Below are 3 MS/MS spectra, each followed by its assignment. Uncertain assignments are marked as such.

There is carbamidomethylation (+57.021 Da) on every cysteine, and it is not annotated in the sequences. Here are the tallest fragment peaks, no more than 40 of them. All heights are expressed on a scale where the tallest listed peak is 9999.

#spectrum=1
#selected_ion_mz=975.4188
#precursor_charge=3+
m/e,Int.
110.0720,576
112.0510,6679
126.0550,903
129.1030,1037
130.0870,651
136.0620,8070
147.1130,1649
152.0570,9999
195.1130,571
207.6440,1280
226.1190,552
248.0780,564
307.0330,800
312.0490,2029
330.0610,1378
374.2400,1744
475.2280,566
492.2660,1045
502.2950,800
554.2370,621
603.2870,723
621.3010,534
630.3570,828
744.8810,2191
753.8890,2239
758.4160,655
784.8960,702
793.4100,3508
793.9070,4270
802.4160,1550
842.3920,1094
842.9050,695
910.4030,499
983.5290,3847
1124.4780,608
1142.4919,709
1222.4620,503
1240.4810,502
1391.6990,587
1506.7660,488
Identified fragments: y1+ +K = 147.1130, y4+ +GGI = 374.2400, y5+ +Q = 502.2950, y6+ +Q = 630.3570, y7+ +Q = 758.4160, y9+ +PQ = 983.5290, y9++ = 492.2660, y15++ = 842.3920, y1-H2O+ = 129.1030, y1-NH3+ = 130.0870, y13-H3PO4+ = 1391.6990, y14-H3PO4++ = 744.8810, y15-H3PO4++ = 793.4100, b5-H3PO4+ = 554.2370, b11-H3PO4+ = 1142.4919, b11-H2O+ = 1222.4620, immonium H = 110.0720, y15-H3PO4++ isotope = 793.9070
Peptide matches:
1. T[+79.9663]MTHTATSNTNPPPS[+79.9663]NQPQQQQGGIK with an M+1 precursor	speculative, 20%
2. TMTHT[+79.9663]ATSNTNPPPS[+79.9663]NQPQQQQGGIK with an M+1 precursor	speculative, 15%
3. TMT[+79.9663]HTATSNTNPPPS[+79.9663]NQPQQQQGGIK with an M+1 precursor	speculative, 10%
4. TMTHTATS[+79.9663]NTNPPPS[+79.9663]NQPQQQQGGIK with an M+1 precursor	speculative, 10%
Localization is not certain.

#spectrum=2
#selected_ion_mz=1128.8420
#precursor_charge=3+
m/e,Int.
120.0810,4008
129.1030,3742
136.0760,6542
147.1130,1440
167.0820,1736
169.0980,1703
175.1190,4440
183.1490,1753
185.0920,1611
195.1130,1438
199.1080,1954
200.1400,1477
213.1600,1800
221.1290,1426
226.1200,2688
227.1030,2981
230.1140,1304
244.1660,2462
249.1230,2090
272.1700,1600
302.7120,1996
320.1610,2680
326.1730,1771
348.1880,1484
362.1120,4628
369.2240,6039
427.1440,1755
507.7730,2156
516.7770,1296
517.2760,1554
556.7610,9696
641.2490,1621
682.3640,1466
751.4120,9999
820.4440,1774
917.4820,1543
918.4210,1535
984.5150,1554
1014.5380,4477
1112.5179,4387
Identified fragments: y1+ +R = 175.1190, y2+ +P = 272.1700, y3+ +P = 369.2240, y7+ = 751.4120, y8+ +S[+79.9663] = 918.4210, y10+ +PP = 1112.5179, y10++ = 556.7610, b2+ +TF = 249.1230, b3+ +A = 320.1610, y8-H3PO4+ = 820.4440, y9-H3PO4+ = 917.4820, y10-H3PO4+ = 1014.5380, y10-H3PO4++ = 507.7730, a2+ = 221.1290, internal PS-H2O = 167.0820, internal PS = 185.0920, internal PP = 195.1130, internal TP = 199.1080, internal PPS[+79.9663] = 362.1120, immonium F = 120.0810
Peptide matches:
1. TFALSDGFVGTDPSPSSCSSSALPPS[+79.9663]PPSTPPR with an M+1 precursor	good, 90%

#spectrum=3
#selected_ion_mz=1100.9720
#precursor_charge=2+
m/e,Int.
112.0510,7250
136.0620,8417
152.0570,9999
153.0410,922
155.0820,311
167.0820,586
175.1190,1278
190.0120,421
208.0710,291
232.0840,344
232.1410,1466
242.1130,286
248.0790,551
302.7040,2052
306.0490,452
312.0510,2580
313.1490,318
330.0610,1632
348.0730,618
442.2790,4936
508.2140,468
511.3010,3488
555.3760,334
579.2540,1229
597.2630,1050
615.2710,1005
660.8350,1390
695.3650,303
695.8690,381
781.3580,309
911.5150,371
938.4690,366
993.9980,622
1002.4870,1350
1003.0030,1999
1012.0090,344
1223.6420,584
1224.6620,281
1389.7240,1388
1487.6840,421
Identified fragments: y1+ +R = 175.1190, y2+ +G = 232.1410, y4+ +PL = 442.2790, b4+ = 313.1490, b8+ = 615.2710, y5-H3PO4+ = 511.3010, y10-H3PO4+ = 911.5150, y13-H3PO4+ = 1223.6420, y15-H3PO4+ = 1487.6840, b8-H2O+ = 597.2630, b10-H3PO4+ = 781.3580, internal GPS = 242.1130
Peptide matches:
1. AGPSSSGAPS[+79.9663]PTNGGSAKS[+79.9663]PLGR with an M+1 precursor	good, 85%

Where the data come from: Species of origin: Neurospora crassa. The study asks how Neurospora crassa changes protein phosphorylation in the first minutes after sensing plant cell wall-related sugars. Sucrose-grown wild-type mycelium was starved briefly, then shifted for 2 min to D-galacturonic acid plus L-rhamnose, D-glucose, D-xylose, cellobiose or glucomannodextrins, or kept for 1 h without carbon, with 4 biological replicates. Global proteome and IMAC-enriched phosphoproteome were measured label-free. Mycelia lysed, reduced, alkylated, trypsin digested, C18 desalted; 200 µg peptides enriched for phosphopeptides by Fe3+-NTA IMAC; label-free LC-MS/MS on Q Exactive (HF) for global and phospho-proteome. Protease: trypsin.